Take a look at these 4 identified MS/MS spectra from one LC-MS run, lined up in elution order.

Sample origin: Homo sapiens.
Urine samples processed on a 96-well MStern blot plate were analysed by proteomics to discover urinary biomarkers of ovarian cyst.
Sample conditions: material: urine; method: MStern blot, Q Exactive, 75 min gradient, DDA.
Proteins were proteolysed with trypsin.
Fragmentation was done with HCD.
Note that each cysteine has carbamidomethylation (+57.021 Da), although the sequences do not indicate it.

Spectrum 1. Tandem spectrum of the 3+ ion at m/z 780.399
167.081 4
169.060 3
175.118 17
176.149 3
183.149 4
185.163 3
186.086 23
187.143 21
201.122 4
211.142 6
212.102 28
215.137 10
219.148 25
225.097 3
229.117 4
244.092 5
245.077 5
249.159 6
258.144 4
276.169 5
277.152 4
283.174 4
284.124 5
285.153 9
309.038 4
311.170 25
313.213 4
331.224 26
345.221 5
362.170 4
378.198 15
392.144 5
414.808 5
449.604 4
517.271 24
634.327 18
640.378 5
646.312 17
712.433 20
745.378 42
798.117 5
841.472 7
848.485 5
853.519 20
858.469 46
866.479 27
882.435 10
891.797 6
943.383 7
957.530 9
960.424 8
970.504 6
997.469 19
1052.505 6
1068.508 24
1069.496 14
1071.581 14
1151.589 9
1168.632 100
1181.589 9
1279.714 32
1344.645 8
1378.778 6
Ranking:
#1 GQVFDQNGNPLPNVIVEVQDR as its M+1 isotope, fairly high
Explained intensity: 50%; Species: Homo sapiens
Fragment annotation:
1168.632  y10+
858.469  y7+
745.378  y6+
212.102  internal NP
311.170  internal PNV
517.271  y4+
186.086  b2+
646.312  y5+
175.118  y1+
1071.581  y9+
957.530  y8+
1151.589  y10-NH3+
285.153  b3+
960.424  b9+
943.383  b9-NH3+
1378.778  y12+
211.142  internal PL
244.092  internal DQ
362.170  internal VFD
183.149  internal PL-CO
201.122  internal VE-CO
229.117  internal VE
169.060  b2-NH3+

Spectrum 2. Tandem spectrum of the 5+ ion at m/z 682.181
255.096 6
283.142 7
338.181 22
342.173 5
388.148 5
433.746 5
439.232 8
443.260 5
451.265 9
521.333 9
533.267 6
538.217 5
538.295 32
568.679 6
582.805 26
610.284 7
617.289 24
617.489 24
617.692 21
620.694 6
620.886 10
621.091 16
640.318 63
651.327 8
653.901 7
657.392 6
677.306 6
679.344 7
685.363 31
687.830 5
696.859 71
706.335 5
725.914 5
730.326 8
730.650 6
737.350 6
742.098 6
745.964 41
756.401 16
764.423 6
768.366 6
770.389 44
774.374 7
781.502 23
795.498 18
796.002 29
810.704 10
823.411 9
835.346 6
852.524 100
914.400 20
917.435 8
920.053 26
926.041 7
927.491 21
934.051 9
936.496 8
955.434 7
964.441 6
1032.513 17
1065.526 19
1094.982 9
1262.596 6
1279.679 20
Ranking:
#1 ALQVVRARKQIVAGVNYFLDVELGRTTCTK as its M+1 isotope, fairly high
Explained intensity: 47%; Species: Homo sapiens
Fragment annotation:
852.524  b16++
696.859  y12++
640.318  y11++
770.389  y13++
745.964  b14++
796.002  b15++ isotope
582.805  y10++
1065.526  y9+
795.498  b15++
934.051  b17++
823.411  y7+
936.496  y8+
610.284  y5+
1262.596  y11-NH3+
568.679  b16+++
533.267  y9++
342.173  internal AGVN

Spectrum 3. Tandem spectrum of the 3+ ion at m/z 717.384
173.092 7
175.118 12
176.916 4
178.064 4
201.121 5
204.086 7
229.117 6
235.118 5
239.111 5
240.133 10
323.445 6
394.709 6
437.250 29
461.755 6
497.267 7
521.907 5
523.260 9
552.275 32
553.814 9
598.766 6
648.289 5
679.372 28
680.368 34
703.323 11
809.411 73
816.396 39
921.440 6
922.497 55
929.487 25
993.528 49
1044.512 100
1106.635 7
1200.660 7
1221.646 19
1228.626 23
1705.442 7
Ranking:
#1 DCRLTGLLDLALEKDYVR, high
Explained intensity: 80%; Species: Homo sapiens
Fragment annotation:
1044.512  b9+
809.411  y6+
922.497  y7+
993.528  y8+
816.396  b7+
680.368  y5+
552.275  y4+
437.250  y3+
929.487  b8+
1228.626  b11+
1221.646  y10+
175.118  y1+
703.323  b6+
553.814  y9++
497.267  y8++
229.117  internal LD
461.755  y7++
201.121  internal LD-CO

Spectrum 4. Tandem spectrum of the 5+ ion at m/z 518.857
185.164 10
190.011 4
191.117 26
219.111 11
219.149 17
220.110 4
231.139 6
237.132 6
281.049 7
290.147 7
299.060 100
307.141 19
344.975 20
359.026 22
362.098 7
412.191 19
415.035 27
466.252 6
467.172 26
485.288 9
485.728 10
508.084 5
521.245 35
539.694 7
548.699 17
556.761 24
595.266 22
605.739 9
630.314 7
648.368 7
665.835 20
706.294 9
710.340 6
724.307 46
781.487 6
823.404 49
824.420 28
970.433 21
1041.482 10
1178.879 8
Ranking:
#1 ATKEQLKAVMDDFAAFVEKCCK as its M+1 isotope, fairly high
Explained intensity: 38%; Species: Homo sapiens
Fragment annotation:
724.307  y5+
521.245  y8++
467.172  y3+
556.761  y9++
595.266  y4+
665.835  b12++
412.191  y6++
307.141  y2+
485.728  y7++
1041.482  y8+
706.294  y5-H2O+
485.288  b9++
290.147  internal FAA
362.098  internal MDD